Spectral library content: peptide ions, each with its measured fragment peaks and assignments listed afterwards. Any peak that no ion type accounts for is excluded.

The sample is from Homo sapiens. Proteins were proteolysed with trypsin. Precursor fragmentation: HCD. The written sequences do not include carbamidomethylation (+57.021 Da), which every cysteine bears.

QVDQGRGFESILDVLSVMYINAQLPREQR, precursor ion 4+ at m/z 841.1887
175.119: 4.6% <y1>,
183.113: 6.7% <int SI-H2O>,
200.139: 10.7% <a2>,
201.121: 3.6% <int SI>,
228.134: 6.5% <b2>,
303.177: 13.8% <y2>,
325.150: 3.7% <b3-H2O>,
342.203: 3.5% <int ILD>,
343.159: 3.6% <b3>,
429.234: 5.1% <int SILD>,
543.750: 17.6% <b10-H2O++>,
552.757: 10.7% <b10++>,
556.302: 5.5% <y9++>,
600.293: 12.6% <b11-H2O++>,
609.298: 5.1% <b11++>,
612.844: 12.6% <y10++>,
656.838: 3.6% <b12-H2O++>,
657.333: 6.2% <b12-NH3++>,
668.347: 7.0% <y5-NH3>,
694.375: 31.7% <y11++>,
714.348: 25.0% <b13-H2O++>,
723.354: 32.0% <b13++>,
759.894: 59.3% <y12++>,
763.882: 7.5% <b14-H2O++>,
772.892: 5.2% <b14++>,
773.390: 5.5% <b14++ iso1>,
809.429: 35.9% <y13++>,
836.689: 10.4% <precursor-H2O++++>,
836.934: 24.0% <precursor-NH3++++>,
837.185: 27.0% <precursor-NH3++++ iso1>,
852.944: 100.0% <y14++>,
863.941: 5.5% <b16-H2O++>,
871.404: 4.6% <b8-NH3>,
909.487: 71.3% <y15++>,
959.021: 19.3% <y16++>,
1000.449: 7.6% <b9-NH3>,
1007.531: 8.4% <y17-H2O++>,
1016.536: 42.3% <y17++>,
1045.542: 11.3% <y27+++>,
1073.078: 23.3% <y18++>,
1086.500: 4.9% <b10-H2O>,
1087.483: 10.9% <b10-NH3>,
1094.567: 4.6% <y9-NH3>,
1104.514: 7.2% <b10>,
1200.566: 7.6% <b11-NH3>,
1217.595: 6.9% <b11>,
1428.674: 5.8% <b13-NH3>,
1445.698: 4.7% <b13>
Posterior probability: 0.99

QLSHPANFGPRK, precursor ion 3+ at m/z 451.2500
110.072: 67.0% <immonium H>,
120.081: 100.0% <immonium F>,
129.103: 7.9% <y1-H2O>,
141.102: 23.7% <int PA-CO>,
169.097: 19.5% <int PA>,
197.103: 27.9% <int SH-CO>,
214.155: 17.0% <a2>,
224.140: 16.2% <b2-H2O>,
225.098: 52.1% <int SH>,
225.123: 8.0% <b2-NH3>,
273.146: 8.2% <b5-H2O++>,
283.140: 19.2% <int PAN>,
302.682: 11.2% <y5++>,
308.664: 16.0% <b6-H2O++>,
311.170: 18.3% <b3-H2O>,
365.685: 14.2% <b7-H2O++>,
400.267: 34.7% <y3>,
435.234: 15.2% <y8-NH3++>,
440.262: 10.3% <y4-NH3>,
443.749: 48.6% <y8++>,
445.243: 15.7% <precursor-H2O+++>,
449.213: 51.5% <b4-NH3>,
457.288: 88.6% <y4>,
512.277: 9.1% <y9++>,
546.267: 10.6% <b5-NH3>,
604.357: 50.8% <y5>,
617.305: 23.6% <b6-NH3>,
701.373: 20.0% <y6-NH3>,
718.404: 72.6% <y6>,
731.347: 47.5% <b7-NH3>,
772.411: 14.9% <y7-NH3>,
789.437: 43.9% <y7>,
869.463: 16.4% <y8-NH3>,
886.489: 95.7% <y8>
Posterior probability: 0.90

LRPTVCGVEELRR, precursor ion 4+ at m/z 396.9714
102.055: 7.3% <immonium E>,
112.087: 7.0% <immonium R-NH3>,
129.103: 20.7% <int GV-CO>,
133.043: 25.6% <immonium C(cam)>,
157.097: 4.7% <int GV>,
175.119: 34.5% <y1>,
201.123: 3.4% <int TV>,
218.060: 11.3% <int CG>,
222.656: 10.9% <y3++>,
253.166: 35.3% <b2-NH3>,
270.192: 21.2% <b2>,
287.177: 10.2% <y4++>,
317.128: 8.3% <int VCG>,
340.174: 5.9% <y8+++>,
342.693: 4.2% <y5-H2O++>,
351.698: 19.7% <y5++>,
401.233: 13.5% <y6++>,
427.278: 6.3% <y3-NH3>,
429.743: 89.5% <y7++>,
440.298: 13.7% <a4>,
444.305: 3.3% <y3>,
450.283: 30.1% <b4-H2O>,
468.293: 54.8% <b4>,
491.264: 4.1% <y12+++>,
500.754: 3.9% <y8-H2O++>,
501.246: 16.9% <y8-NH3++>,
509.759: 100.0% <y8++>,
539.367: 22.7% <a5>,
556.320: 8.6% <y4-NH3>,
559.293: 5.0% <y9++>,
567.362: 21.6% <b5>,
685.363: 19.0% <y5-NH3>,
702.383: 7.1% <y5>,
841.454: 3.8% <y7-NH3>
Posterior probability: 0.99